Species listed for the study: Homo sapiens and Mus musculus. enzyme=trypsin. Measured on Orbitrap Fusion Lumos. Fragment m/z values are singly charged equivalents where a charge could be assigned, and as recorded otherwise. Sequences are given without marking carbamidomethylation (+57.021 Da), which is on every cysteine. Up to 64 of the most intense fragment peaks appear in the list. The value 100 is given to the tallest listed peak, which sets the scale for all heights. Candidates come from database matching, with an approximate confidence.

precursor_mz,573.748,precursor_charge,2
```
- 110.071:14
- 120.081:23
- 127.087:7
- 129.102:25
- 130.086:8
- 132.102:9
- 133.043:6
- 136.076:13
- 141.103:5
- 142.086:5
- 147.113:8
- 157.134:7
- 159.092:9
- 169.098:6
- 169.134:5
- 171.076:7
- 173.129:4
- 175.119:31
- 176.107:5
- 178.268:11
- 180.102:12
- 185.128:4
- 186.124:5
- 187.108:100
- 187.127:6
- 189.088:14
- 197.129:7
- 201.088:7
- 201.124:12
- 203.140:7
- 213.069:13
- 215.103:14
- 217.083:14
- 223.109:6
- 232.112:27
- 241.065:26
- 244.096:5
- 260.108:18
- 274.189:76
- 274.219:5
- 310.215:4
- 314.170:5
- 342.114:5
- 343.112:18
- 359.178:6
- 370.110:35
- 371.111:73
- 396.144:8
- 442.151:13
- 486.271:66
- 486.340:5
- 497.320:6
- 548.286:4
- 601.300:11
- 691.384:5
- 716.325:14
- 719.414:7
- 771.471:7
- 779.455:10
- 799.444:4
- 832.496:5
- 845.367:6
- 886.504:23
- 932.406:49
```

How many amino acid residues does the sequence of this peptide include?
10 amino acid residues.

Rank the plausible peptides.
DVSEDDPDVR
Match probability: 99%

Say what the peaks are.
175.119 is y1 | 187.108 is a2 | 215.103 is b2 | 274.189 is y2 | 486.271 is y4 | 601.300 is y5 | 716.325 is y6 | 845.367 is y7 | 932.406 is y8

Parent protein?
MAb 110 heavy chain (HC, A0A0F7QZE4, Mus musculus), residues 290 to 299.

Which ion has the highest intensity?
The peak at m/z 187.108 is the ion a2, which here means the first 2 residues (DV), charge 1+, minus CO.

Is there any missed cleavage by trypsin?
Missed cleavages: none.

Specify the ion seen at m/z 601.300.
The ion at m/z 601.300 is y5, corresponding to the last 5 residues (DPDVR), charge 1+.